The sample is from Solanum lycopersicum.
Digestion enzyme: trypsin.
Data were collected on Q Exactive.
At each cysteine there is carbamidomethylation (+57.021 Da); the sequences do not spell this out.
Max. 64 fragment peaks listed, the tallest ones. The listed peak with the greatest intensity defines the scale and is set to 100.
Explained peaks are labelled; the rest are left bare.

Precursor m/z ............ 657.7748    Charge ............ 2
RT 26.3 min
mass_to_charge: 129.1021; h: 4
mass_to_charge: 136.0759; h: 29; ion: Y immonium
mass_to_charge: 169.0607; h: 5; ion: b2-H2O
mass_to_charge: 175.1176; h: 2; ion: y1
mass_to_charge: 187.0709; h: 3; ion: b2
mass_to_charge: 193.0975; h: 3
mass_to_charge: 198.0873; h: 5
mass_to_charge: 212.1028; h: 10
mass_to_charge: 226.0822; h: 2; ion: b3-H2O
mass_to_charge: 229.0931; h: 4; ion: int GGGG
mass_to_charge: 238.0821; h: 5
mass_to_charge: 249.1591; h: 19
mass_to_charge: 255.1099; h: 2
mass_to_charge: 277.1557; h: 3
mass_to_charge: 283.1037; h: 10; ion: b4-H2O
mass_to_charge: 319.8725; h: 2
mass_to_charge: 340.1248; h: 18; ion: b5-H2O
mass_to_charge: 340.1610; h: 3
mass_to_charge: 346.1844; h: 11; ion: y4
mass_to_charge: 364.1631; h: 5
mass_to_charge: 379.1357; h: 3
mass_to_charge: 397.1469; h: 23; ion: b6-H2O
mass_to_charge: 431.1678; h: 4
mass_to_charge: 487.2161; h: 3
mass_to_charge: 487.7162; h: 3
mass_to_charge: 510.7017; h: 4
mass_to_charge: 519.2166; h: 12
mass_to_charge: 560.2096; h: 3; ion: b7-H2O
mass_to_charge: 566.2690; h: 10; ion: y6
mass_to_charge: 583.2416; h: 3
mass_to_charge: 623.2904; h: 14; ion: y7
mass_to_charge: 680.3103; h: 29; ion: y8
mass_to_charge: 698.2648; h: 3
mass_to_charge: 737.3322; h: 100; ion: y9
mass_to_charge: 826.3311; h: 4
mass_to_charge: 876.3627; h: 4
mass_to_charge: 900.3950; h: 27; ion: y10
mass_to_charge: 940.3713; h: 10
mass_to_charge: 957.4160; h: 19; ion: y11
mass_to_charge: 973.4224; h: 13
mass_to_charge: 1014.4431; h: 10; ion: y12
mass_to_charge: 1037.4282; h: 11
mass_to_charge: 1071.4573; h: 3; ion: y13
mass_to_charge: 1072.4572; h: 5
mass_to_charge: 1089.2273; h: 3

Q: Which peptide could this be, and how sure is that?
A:
1. EGGGGGYGGGGYGGGR (prob. 0.99)

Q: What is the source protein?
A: Glycine-rich RNA-binding protein (RBP1, K4B3H9), residues 123 to 138 (not unique: other genes encoding it, 1).

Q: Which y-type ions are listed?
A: y1, y4, y6, y7, y8, y9, y10, y11, y12 and y13.

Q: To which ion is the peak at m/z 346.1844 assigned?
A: Peak at m/z 346.1844, assigned y4: the last 4 residues (GGGR), charge 1+.